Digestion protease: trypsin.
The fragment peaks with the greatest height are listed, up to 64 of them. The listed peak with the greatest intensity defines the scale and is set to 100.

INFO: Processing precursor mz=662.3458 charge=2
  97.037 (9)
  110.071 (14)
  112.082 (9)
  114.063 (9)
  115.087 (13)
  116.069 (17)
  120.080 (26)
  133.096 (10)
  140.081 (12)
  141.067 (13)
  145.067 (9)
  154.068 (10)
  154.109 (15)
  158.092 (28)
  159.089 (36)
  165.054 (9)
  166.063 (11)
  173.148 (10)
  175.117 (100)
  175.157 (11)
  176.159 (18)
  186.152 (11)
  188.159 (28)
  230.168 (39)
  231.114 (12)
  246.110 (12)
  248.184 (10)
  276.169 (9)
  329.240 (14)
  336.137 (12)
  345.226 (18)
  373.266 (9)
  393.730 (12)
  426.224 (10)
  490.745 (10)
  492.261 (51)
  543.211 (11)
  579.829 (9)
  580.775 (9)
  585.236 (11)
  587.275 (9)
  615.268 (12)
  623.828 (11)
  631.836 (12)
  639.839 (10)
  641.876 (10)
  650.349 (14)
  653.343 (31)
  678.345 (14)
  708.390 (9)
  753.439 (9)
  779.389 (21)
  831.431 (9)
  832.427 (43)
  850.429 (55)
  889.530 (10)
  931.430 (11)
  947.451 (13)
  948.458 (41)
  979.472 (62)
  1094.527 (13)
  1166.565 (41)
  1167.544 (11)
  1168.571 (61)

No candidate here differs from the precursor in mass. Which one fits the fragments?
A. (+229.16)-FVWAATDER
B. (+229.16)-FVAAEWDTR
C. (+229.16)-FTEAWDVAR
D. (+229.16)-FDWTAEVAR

Result: D, (+229.16)-FDWTAEVAR. Counting the matched b and y ions gives 2 for A, 3 for B, 4 for C and 9 for D.

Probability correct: 99%
Peaks accounted for: 120.080 = imm. F | 158.092 = y1-NH3 | 159.089 = imm. W | 175.117 = y1 | 230.168 = whole tag | 345.226 = y3 | 492.261 = b2 | 650.349 = a3 | 653.343 = precursor-H2O²⁺ | 678.345 = b3 | 779.389 = b4 | 832.427 = y7 | 850.429 = b5 | 947.451 = y8 | 979.472 = b6